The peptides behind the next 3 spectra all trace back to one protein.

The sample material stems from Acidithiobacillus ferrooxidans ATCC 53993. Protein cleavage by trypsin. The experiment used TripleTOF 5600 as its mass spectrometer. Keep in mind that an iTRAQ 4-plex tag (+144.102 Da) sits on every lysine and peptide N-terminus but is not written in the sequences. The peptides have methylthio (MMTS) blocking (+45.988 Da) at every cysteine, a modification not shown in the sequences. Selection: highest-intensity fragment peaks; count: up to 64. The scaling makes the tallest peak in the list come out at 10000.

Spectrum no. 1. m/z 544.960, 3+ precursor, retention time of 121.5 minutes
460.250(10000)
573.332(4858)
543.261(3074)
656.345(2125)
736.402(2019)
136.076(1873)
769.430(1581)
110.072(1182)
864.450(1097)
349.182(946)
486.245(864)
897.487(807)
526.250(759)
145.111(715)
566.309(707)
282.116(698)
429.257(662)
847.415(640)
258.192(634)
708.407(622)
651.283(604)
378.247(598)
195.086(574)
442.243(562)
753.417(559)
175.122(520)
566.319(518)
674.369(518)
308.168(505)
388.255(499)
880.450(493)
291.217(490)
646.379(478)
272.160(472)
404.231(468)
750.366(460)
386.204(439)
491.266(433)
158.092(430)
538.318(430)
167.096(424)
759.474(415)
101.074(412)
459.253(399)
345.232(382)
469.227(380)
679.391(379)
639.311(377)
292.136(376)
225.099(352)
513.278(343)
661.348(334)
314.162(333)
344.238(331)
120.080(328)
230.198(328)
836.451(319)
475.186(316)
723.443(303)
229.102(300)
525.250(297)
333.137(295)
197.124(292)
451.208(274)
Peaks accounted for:
| m/z | ion |
|---|---|
| 175.122 | y1 |
| 349.182 | y3 |
| 486.245 | y4 |
| 543.261 | y5 |
| 656.345 | y6 |
| 769.430 | y7 |
| 897.487 | y8 |
| 258.192 | b1 |
| 460.250 | b3 |
| 573.332 | b4 |
| 736.402 | b5 |
| 864.450 | b6 |
| 158.092 | y1-NH3 |
| 525.250 | y5-H2O |
| 639.311 | y6-NH3 |
| 880.450 | y8-NH3 |
| 442.243 | b3-H2O |
| 847.415 | b6-NH3 |
| 230.198 | a1 |
| 708.407 | a5 |
| 195.086 | internal GH |
| 225.099 | internal HS |
| 282.116 | internal GHS |
| 110.072 | imm(H) |
| 136.076 | imm(Y) |
Likeliest peptide: LSDLYQLLGHSSR
Reliability: confident

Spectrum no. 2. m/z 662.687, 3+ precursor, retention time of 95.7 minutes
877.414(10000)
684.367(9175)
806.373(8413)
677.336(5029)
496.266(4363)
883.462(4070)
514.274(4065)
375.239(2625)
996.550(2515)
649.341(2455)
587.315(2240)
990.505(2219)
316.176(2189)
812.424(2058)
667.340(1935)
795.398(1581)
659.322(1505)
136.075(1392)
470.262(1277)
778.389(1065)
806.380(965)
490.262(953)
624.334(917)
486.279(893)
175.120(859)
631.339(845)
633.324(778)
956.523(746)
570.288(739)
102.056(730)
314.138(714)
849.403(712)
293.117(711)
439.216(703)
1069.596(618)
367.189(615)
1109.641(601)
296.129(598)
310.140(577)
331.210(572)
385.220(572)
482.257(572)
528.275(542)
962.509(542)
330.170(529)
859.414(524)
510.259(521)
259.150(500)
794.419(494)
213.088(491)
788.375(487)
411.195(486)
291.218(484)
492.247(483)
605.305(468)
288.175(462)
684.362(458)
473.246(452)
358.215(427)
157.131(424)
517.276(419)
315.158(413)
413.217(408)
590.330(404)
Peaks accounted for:
| m/z | ion |
|---|---|
| 175.120 | y1 |
| 375.239 | y3 |
| 490.262 | y4 |
| 587.315 | y5 |
| 684.367 | y6 |
| 812.424 | y7 |
| 883.462 | y8 |
| 996.550 | y9 |
| 1109.641 | y10 |
| 259.150 | b2 |
| 316.176 | b3 |
| 514.274 | b5 |
| 677.336 | b6 |
| 806.380 | b7 |
| 877.414 | b8 |
| 990.505 | b9 |
| 358.215 | y3-NH3 |
| 570.288 | y5-NH3 |
| 667.340 | y6-NH3 |
| 794.419 | y7-H2O |
| 795.398 | y7-NH3 |
| 496.266 | b5-H2O |
| 659.322 | b6-H2O |
| 788.375 | b7-H2O |
| 859.414 | b8-H2O |
| 288.175 | a3 |
| 486.279 | a5 |
| 649.341 | a6 |
| 778.389 | a7 |
| 962.509 | a9 |
| 213.088 | internal PD |
| 310.140 | internal PPD |
| 510.259 | internal PPDTV |
| 102.056 | imm(E) |
| 136.075 | imm(Y) |
Likeliest peptide: GGGPTYEAILAQPPDTVR
Reliability: confident

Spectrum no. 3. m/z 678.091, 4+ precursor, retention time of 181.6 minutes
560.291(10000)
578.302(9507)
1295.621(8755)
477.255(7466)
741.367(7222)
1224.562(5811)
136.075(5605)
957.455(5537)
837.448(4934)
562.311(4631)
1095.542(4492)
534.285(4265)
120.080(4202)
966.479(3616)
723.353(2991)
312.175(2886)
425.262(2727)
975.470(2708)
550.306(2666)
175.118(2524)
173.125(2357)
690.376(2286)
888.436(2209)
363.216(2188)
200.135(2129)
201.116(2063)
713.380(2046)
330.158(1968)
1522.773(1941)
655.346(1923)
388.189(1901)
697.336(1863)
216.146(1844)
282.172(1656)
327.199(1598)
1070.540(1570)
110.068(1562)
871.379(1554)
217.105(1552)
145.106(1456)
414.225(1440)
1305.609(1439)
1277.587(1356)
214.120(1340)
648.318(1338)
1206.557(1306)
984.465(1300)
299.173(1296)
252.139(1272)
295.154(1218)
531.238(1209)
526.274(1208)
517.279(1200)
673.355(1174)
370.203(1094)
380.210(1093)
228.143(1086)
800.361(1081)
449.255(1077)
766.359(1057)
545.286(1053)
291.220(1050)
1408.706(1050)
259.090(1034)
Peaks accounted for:
| m/z | ion |
|---|---|
| 175.118 | y1 |
| 312.175 | y2 |
| 425.262 | y3 |
| 562.311 | y4 |
| 690.376 | y5 |
| 837.448 | y6 |
| 966.479 | y7 |
| 1095.542 | y8 |
| 1224.562 | y9 |
| 1295.621 | y10 |
| 648.318 | y10++ |
| 1408.706 | y11 |
| 216.146 | b1 |
| 363.216 | b2 |
| 477.255 | b3 |
| 578.302 | b4 |
| 741.367 | b5 |
| 888.436 | b6 |
| 975.470 | b7 |
| 295.154 | y2-NH3 |
| 545.286 | y4-NH3 |
| 673.355 | y5-NH3 |
| 1206.557 | y9-H2O |
| 1277.587 | y10-H2O |
| 560.291 | b4-H2O |
| 723.353 | b5-H2O |
| 957.455 | b7-H2O |
| 1070.540 | b8-H2O |
| 449.255 | a3 |
| 550.306 | a4 |
| 214.120 | internal VN |
| 259.090 | internal EE |
| 299.173 | internal NIA |
| 327.199 | internal LVN |
| 526.274 | internal FQHL |
| 120.080 | imm(F) |
| 136.075 | imm(Y) |
Likeliest peptide: AFNTYFSLVNIAEEEFQHLHR
Reliability: confident

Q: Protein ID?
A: Phosphoenolpyruvate carboxylase (ppc, A0A2W1K3S2).

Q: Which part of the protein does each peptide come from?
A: AFNTYFSLVNIAEEEFQHLHR (78-98), LSDLYQLLGHSSR (291-303), GGGPTYEAILAQPPDTVR (628-645).

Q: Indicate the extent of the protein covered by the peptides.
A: Covered: 52 of 929 residues = 6%.